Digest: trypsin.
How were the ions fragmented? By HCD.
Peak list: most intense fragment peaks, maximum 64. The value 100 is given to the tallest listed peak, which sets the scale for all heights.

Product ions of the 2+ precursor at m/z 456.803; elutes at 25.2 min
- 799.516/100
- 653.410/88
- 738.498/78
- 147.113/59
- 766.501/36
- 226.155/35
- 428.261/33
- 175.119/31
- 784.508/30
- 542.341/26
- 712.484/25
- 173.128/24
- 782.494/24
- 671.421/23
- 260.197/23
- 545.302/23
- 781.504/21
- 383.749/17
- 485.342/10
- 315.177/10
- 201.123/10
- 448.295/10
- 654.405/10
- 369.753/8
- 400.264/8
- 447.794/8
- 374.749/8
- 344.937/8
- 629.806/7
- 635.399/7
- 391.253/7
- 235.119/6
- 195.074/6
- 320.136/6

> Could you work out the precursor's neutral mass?
Take the m/z, subtract 1.00728, multiply what remains by 2, and you get 911.591 Da.

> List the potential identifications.
LSARPKLK
Confidence: firm

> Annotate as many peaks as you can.
147.113 -> y1+, 173.128 -> a2+, 201.123 -> b2+, 226.155 -> PK internal, 260.197 -> y2+, 315.177 -> SAR internal, 374.749 -> b7-H2O++, 383.749 -> b7++, 391.253 -> y7-H2O++, 400.264 -> y7++, 428.261 -> b4+, 447.794 -> precursor-H2O++, 448.295 -> precursor-NH3++, 485.342 -> y4+, 635.399 -> b6-H2O+, 653.410 -> b6+, 712.484 -> y6+, 738.498 -> a7+, 766.501 -> b7+, 781.504 -> y7-H2O+, 782.494 -> y7-NH3+, 799.516 -> y7+